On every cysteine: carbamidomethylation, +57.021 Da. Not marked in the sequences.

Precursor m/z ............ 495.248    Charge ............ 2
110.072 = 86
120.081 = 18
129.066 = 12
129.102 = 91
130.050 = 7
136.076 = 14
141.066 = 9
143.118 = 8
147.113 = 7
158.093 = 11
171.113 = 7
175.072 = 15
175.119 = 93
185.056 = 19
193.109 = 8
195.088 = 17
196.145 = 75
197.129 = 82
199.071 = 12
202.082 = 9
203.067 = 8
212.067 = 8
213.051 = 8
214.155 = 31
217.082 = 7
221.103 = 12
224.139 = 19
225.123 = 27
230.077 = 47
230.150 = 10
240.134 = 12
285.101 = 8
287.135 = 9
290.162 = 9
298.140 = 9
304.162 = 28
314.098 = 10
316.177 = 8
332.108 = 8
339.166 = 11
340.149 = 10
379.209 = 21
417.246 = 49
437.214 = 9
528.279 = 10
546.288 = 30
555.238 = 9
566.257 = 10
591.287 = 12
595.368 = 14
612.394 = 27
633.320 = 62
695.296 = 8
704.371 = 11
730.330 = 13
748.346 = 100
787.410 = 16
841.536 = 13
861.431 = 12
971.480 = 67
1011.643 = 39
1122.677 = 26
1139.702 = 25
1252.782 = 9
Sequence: QLDSEIER (0.55) / QLDSELER (0.40)
Leucine and isoleucine cannot be told apart here.
Observed mass: 988.481 Da
Fragment ions for the leading candidate: {"748.346": "y(6)", "175.119": "y(1)", "633.320": "y(5)", "417.246": "y(3)", "214.155": "a(2)", "546.288": "y(4)", "304.162": "y(2)", "225.123": "b(2)-NH3", "224.139": "b(2)-H2O", "730.330": "y(6)-H2O", "861.431": "y(7)", "158.093": "y(1)-NH3", "339.166": "b(3)-H2O", "314.098": "int. DSE-H2O", "528.279": "y(4)-H2O", "340.149": "b(3)-NH3", "555.238": "b(5)-H2O", "287.135": "y(2)-NH3", "332.108": "int. DSE"}

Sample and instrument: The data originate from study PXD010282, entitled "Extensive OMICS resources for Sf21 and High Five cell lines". The study's record names Spodoptera frugiperda and Trichoplusia ni. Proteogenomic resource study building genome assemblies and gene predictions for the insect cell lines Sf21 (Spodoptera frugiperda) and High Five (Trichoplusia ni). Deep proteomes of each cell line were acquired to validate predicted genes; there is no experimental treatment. Sample conditions: strain: Sf21; material: cells; extract: tryptic peptides, high pH reversed-phase prefractionated; method: MaxQuant Andromeda peak list, HCD FTMS. The peptides result from digestion with trypsin. Peaks come from MaxQuant's processed lists, in which most multiply charged fragments are given as 1+.